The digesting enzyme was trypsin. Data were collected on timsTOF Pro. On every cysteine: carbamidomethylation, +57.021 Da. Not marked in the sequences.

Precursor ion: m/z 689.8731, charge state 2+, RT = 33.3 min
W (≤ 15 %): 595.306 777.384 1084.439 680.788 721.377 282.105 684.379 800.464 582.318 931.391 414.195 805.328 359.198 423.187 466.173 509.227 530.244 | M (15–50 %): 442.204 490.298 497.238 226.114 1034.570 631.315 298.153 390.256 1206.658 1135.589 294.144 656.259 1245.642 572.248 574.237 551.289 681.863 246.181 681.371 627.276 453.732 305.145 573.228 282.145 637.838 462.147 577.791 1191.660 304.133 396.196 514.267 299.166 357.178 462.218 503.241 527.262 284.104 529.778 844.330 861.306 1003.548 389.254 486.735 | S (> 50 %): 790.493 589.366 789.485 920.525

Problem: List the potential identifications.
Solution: ATATNMTVVTTLR [high, 99%]

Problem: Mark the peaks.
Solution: 226.114 (b3-H2O); 389.254 (y3); 490.298 (y4); 572.248 (b6-H2O); 573.228 (b6-NH3); 589.366 (y5); 681.371 (precursor-NH3++); 789.485 (y7); 920.525 (y8); 1034.570 (y9); 1206.658 (y11)